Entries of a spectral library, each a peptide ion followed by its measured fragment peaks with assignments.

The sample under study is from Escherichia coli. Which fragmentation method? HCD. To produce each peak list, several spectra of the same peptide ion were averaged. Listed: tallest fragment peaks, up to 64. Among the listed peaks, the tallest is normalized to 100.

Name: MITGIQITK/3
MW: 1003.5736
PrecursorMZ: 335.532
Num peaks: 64
70.066 25
72.082 8
74.061 11 y1++
84.046 23 immonium Q-NH3
84.082 17 immonium K-NH3
86.098 100 immonium L/I
101.072 18 immonium Q
101.108 2 immonium K
104.054 28 immonium M
110.072 10
116.072 2 y2-NH3++
120.082 11
129.067 3
129.103 29 y1-H2O+
130.087 12 y1-NH3+
136.077 2
143.119 8 int(GI-CO)
147.114 28 y1+
159.078 2 int(TG)
171.114 3 int(GI)
172.117 4
175.120 5
183.151 2
185.167 3
187.145 3 int(IT-CO)
196.146 2
197.130 5 int(IT-H2O)
204.136 2
209.105 2
211.146 2
214.157 2
215.141 4 int(IT)
217.139 18 a2+
220.649 2
224.141 2
230.152 5 y2-H2O+
236.152 4 y4-H2O++
244.167 3
244.650 5
245.133 9 b2+
248.162 22 y2+
251.151 2
260.199 2
290.118 3
291.164 2
298.169 2
300.169 3
346.183 2 b3+
348.688 3
357.252 5
359.178 3
361.247 10 y3+
385.194 7 b4-H2O+
403.204 11 b4+
405.229 3
458.255 3
459.257 4
462.271 4
470.339 4
471.295 2 y4-H2O+
472.280 16 y4-NH3+
484.304 4
488.295 2
489.305 4 y4+
P(correct): 99%

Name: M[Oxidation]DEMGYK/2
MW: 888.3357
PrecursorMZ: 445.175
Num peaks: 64
101.071 6
102.055 6 immonium E
104.053 9 immonium M
110.071 25
129.102 50 y1-H2O+
130.087 41 y1-NH3+
136.076 45 immonium Y
141.103 16
143.118 9
147.113 70 y1+
155.118 11
158.093 6
166.087 100
171.149 6
174.055 6
175.119 20
185.129 6
193.097 11
199.072 8 b2-CH4SO+
199.144 8
204.135 11
217.065 6
230.083 6
245.078 6
246.156 7
246.181 10
247.112 7
260.197 11
263.070 8 b2+
270.108 9
300.121 12
310.104 8
310.176 16 y2+
315.166 7
328.115 11 b3-CH4SO+
331.199 6
338.098 6
356.158 7
361.184 6
367.127 7
367.198 28 y3+
374.240 6
375.201 6
384.152 33
392.112 7 b3+
392.163 7
413.177 8 precursor-CH4SO++
443.123 9
463.946 7
469.241 18
497.236 11
498.238 17 y4+
512.258 12
516.174 9 b5-CH4SO+
546.288 9
589.297 7
609.272 6 y5-H2O+
627.283 6 y5+
643.342 34
661.342 14
702.386 7
742.308 7 y6+
752.288 6
789.364 6
P(correct): 99%

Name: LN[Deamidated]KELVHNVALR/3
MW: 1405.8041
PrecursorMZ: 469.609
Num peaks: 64
101.072 11
102.055 13 immonium E
104.053 7
110.072 58 immonium H
120.081 41
129.066 7
129.103 100
130.087 24
136.076 62
141.102 7
143.118 16 int(VA-CO)
147.113 26
157.134 18 int(AL-CO)
169.134 9
171.113 12 int(VA)
171.150 8
175.120 44 y1+
185.129 11 int(AL)
185.165 28 int(LV-CO)
197.129 8
198.124 12
200.139 13
201.124 10 a2+
213.160 11 int(LV)
215.139 10 int(EL-CO)
226.119 19
228.135 13
235.144 9
237.122 14
242.150 13
243.133 7 int(EL)
244.130 25 int(N[Deamidated]K)
257.124 8
285.157 8 int(NVA)
355.207 29 y6++
356.193 11
359.240 18 y3+
361.182 10
373.171 10 int(N[Deamidated]KE)
393.573 13 y10+++
404.747 9 y7++
426.240 12
431.915 24 y11+++
440.299 13 y4-H2O+
458.311 20 y4+
461.289 8 y8++
476.207 7
486.257 7 b4+
516.802 16 y9-H2O++
525.808 25 y9++
572.353 50 y5+
577.258 12
589.855 39 y10++
628.381 12
638.368 7 y11-H2O++
638.859 11 y11-NH3++
647.369 56 y11++
690.342 9
708.410 7
709.411 54 y6+
722.383 8
808.480 26 y7+
921.566 17 y8+
1050.609 15 y9+
P(correct): 99%